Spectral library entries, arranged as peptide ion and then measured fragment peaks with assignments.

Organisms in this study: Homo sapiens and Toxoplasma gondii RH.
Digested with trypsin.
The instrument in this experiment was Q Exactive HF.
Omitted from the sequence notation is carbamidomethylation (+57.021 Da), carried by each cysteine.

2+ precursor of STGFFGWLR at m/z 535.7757
{110.072, 2}
{116.071, 2}
{120.081, 9} "Imm-F"
{129.102, 2}
{136.076, 3}
{147.113, 2}
{159.092, 1} "Imm-W"
{161.092, 2} "a2"
{171.077, 2} "b2-18"
{175.119, 6} "y1"
{177.102, 1}
{187.108, 2}
{189.087, 2} "b2"
{197.128, 2}
{201.124, 2}
{204.135, 1}
{211.145, 1}
{228.098, 3} "b3-18"
{233.165, 1}
{244.109, 1} "GW internal"
{248.161, 3}
{249.160, 1}
{271.177, 2} "y2-17"
{278.152, 2}
{286.140, 2}
{288.203, 2} "y2"
{299.063, 7}
{308.172, 1}
{338.185, 1}
{415.035, 4}
{416.251, 10}
{474.276, 6} "y3"
{531.304, 23} "y4"
{678.372, 67} "y5"
{697.443, 4}
{706.246, 5}
{810.494, 7}
{825.436, 16} "y6"
{849.891, 6}
{882.465, 100} "y7"
Reliability: high

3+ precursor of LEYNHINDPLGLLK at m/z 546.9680
{110.072, 4} "Imm-H"
{120.081, 8}
{129.103, 5} "y1-18"
{147.113, 5} "y1"
{169.134, 4}
{175.120, 6}
{207.113, 14}
{215.139, 12} "a2"
{235.109, 5}
{243.135, 5} "b2"
{260.197, 6} "y2"
{268.166, 3} "PLG internal"
{288.204, 4}
{302.154, 4}
{381.249, 6} "PLGL internal"
{415.176, 14} "YNH internal"
{416.262, 13}
{430.303, 8} "y4"
{445.317, 3}
{458.308, 10}
{478.718, 6}
{480.222, 9} "HIND internal"
{497.217, 6}
{516.219, 6}
{529.285, 7}
{560.333, 8} "y10^2"
{597.284, 8}
{629.301, 8}
{640.439, 63} "y6"
{658.391, 13}
{673.427, 8}
{697.341, 8}
{710.358, 8}
{715.412, 81}
{757.322, 13}
{794.345, 9}
{862.479, 100}
{869.509, 39} "y8"
{982.588, 54} "y9"
{999.456, 14} "b8"
Reliability: high